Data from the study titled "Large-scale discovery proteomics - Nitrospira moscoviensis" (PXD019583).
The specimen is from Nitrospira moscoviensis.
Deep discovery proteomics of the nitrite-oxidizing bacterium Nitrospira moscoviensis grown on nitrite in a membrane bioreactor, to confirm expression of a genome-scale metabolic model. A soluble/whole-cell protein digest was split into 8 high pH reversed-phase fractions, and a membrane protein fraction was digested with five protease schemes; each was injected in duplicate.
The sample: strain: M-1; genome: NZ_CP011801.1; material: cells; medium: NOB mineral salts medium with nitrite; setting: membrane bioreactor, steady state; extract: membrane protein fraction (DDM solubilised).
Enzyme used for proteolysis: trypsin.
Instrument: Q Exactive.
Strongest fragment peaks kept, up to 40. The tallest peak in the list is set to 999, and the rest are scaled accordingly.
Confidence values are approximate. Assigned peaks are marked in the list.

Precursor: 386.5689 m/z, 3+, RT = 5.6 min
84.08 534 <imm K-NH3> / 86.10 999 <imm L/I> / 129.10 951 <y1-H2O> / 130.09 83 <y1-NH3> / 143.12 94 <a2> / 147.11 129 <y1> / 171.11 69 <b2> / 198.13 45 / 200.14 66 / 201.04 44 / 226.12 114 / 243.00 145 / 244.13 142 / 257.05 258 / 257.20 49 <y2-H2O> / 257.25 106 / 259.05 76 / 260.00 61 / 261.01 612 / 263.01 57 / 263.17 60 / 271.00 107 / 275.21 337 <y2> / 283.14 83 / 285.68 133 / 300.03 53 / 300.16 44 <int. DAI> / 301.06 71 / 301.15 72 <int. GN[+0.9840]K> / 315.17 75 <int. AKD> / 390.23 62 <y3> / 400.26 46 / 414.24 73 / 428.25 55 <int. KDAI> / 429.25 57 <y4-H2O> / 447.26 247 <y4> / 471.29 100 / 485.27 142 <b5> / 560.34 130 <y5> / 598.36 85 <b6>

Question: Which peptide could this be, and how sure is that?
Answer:
1) VAKDAILGN[+0.9840]KK (99%)

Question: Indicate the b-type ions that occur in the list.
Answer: b2, b5 and b6.

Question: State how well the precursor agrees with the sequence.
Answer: Using the theoretical m/z of 386.5678, one obtains an error of +2.8 ppm.